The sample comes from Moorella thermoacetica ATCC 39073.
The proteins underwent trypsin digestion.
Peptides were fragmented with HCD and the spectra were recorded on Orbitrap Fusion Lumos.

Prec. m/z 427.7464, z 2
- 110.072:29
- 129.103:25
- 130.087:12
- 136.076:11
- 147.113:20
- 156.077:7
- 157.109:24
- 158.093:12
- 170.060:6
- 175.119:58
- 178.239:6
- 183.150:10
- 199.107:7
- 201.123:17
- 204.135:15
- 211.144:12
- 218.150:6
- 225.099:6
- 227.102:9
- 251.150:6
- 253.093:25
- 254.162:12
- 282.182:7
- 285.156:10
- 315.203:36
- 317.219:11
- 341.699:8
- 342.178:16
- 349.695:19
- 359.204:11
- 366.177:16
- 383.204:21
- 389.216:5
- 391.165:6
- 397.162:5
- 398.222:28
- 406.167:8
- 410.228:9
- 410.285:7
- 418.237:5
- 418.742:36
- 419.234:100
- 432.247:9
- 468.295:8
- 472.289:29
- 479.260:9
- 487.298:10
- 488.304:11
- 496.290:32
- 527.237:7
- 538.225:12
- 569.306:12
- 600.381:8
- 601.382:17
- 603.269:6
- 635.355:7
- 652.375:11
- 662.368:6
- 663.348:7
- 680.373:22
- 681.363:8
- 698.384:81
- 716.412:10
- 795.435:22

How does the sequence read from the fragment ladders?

The precursor at m/z 427.7464, charge 2+, has a neutral mass of 853.478 Da.

The y ladder begins at 19.018 (water plus a proton) and is read from the C-terminus:
y1 175.119: +156.101 = R
y3 359.204: +184.085 = a gap consistent with P + S
y4 472.289: +113.085 = L/I
y6 698.384: +226.095 = a gap consistent with E + P
MH+ exceeds the last y ion by 156.10, corresponding to R

b series, read from the N-terminus, starting from a proton (1.007):
b2 254.162: +253.155 = a gap consistent with P + R
b3 383.204: +129.042 = E
b4 496.290: +113.086 = L/I
b6 680.373: +184.083 = a gap consistent with P + S
Difference between MH+ less water and the last b ion: 156.10 = R

Given the precursor mass, the b ion at 254.162 and the y ion at 698.384 break bonds that are 97.05 apart: P

Reading, N- to C-terminus: RPEL<184.083>R (unresolved stretches are given as masses). Each L may be isoleucine.

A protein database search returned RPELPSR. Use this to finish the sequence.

PS accounts for the 184.083 gap (calc. 184.085).
The peptide's calculated mass is 853.477 Da.

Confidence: secure
What each peak is: 419.234 is parent-17^2 | 698.384 is y_6 | 175.119 is y_1 | 418.742 is parent-18^2 | 496.290 is b_4 | 472.289 is y_4 | 157.109 is y_1-18 | 680.373 is b_6 | 383.204 is b_3 | 349.695 is y_6^2 | 342.178 is y_3-17 | 366.177 is b_3-17 | 158.093 is y_1-17 | 211.144 is LP internal | 254.162 is b_2 | 652.375 is a_6 | 359.204 is y_3 | 183.150 is LP-28 internal | 479.260 is b_4-17 | 227.102 is PE internal | 681.363 is y_6-17 | 468.295 is a_4 | 199.107 is PE-28 internal | 663.348 is b_6-17 | 662.368 is b_6-18
Apparently also in the isolation window: GDLHDIGK (2+), giving 147.113 is y_1 | 204.135 is y_2 | 317.219 is y_3 | 432.247 is y_4 | 538.225 is b_5 | 569.306 is y_5